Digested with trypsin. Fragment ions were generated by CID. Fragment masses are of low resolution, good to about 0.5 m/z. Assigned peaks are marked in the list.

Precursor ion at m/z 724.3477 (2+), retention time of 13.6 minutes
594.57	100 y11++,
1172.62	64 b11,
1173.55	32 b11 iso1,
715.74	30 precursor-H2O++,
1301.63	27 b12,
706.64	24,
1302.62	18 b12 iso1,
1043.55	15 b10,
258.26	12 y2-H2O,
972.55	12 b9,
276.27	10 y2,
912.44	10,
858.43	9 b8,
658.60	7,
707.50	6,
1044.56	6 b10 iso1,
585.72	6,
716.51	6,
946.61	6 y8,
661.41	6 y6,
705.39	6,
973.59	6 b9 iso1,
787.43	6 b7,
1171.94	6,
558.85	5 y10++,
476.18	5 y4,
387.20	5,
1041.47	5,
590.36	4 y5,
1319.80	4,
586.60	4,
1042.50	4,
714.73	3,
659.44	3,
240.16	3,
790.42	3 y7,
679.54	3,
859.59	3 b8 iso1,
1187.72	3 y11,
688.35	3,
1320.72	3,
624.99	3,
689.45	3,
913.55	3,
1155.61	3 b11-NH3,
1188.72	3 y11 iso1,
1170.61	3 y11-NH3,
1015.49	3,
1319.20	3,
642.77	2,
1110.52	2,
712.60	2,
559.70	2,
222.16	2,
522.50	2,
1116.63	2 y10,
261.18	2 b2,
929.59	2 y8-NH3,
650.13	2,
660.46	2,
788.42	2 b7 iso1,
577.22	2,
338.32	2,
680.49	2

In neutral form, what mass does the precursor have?
The expression (m/z − 1.00728) × 2 evaluates to 1446.681 Da.

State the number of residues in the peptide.
Number of residues: 13.

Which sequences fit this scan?
- MEAGIREANAEEK 0.99

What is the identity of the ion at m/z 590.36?
The peak at m/z 590.36 belongs to y5, i.e. the last 5 residues (NAEEK), charge 1+.

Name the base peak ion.
The peak at m/z 594.57 is the ion y11++, which here means the last 11 residues (AGIREANAEEK), charge 2+.

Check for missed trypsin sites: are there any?
1 skipped, after R6.